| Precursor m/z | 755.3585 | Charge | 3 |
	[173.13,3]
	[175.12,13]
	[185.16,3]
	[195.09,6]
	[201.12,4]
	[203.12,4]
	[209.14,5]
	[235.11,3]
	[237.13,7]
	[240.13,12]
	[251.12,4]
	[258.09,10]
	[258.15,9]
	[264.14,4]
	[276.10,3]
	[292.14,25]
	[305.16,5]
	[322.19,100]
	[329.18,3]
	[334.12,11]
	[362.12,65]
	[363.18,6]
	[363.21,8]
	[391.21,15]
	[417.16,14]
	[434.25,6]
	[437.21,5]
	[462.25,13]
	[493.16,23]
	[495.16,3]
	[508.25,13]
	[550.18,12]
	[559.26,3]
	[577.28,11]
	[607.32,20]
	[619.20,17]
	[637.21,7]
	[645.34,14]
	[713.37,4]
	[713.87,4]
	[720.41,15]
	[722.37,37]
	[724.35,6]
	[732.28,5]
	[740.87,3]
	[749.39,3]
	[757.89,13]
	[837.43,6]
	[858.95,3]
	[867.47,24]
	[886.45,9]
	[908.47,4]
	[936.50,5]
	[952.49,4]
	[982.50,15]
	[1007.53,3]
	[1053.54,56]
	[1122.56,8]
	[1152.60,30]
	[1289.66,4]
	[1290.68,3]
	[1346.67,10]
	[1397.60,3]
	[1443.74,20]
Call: C(pyrocam)AFMGSLAPGHVADFLVADFR
Posterior probability: 70%
Could also be: anything else 30%
Ions assigned:
m/z 173.13: int SL-CO
m/z 175.12: y1
m/z 195.09: int GH
m/z 201.12: int SL
m/z 209.14: int HV-CO
m/z 237.13: int HV
m/z 240.13: int GSL-H2O
m/z 258.09: int MGS-H2O
m/z 258.15: int GSL
m/z 276.10: int MGS
m/z 292.14: int PGH
m/z 305.16: y2-NH3
m/z 322.19: y2
m/z 329.18: int GSLA
m/z 334.12: a3
m/z 362.12: b3
m/z 363.18: int APGH
m/z 391.21: int PGHV
m/z 437.21: y3
m/z 462.25: int PGHVA
m/z 493.16: b4
m/z 508.25: y4
m/z 550.18: b5
m/z 577.28: int PGHVAD
m/z 607.32: y5
m/z 619.20: b6-H2O
m/z 637.21: b6
m/z 645.34: y11++
m/z 713.37: y13-H2O++
m/z 713.87: y13-H2O++ 13C
m/z 720.41: y6
m/z 722.37: y13++
m/z 732.28: b7-H2O
m/z 757.89: y14++
m/z 867.47: y7
m/z 886.45: y17++
m/z 982.50: y8
m/z 1053.54: y9
m/z 1152.60: y10
m/z 1289.66: y11
m/z 1346.67: y12
m/z 1397.60: b14
m/z 1443.74: y13

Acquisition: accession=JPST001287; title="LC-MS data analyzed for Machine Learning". The origin of the sample is Mus musculus. Protein cleavage by trypsin. Acquired on Q Exactive.